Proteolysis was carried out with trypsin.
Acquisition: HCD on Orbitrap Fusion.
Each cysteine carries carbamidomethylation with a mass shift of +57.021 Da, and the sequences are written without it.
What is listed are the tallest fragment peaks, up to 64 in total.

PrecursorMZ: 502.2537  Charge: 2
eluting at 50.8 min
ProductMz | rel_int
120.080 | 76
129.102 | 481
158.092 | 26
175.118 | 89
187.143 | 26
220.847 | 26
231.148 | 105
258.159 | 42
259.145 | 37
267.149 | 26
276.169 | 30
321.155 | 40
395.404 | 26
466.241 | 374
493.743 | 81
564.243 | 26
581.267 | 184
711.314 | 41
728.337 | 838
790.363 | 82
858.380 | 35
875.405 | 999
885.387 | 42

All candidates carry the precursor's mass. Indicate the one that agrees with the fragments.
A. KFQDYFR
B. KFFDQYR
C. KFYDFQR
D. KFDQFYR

B

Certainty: 0.99
Peak labels: 120.08 is F immonium, 158.09 is y1-17, 175.12 is y1, 258.16 is b2-18, 259.15 is b2-17, 276.17 is b2, 321.16 is y2-17, 466.24 is y3, 493.74 is prec-17^2+, 564.24 is y4-17, 581.27 is y4, 711.31 is y5-17, 728.34 is y5, 858.38 is y6-17, 875.41 is y6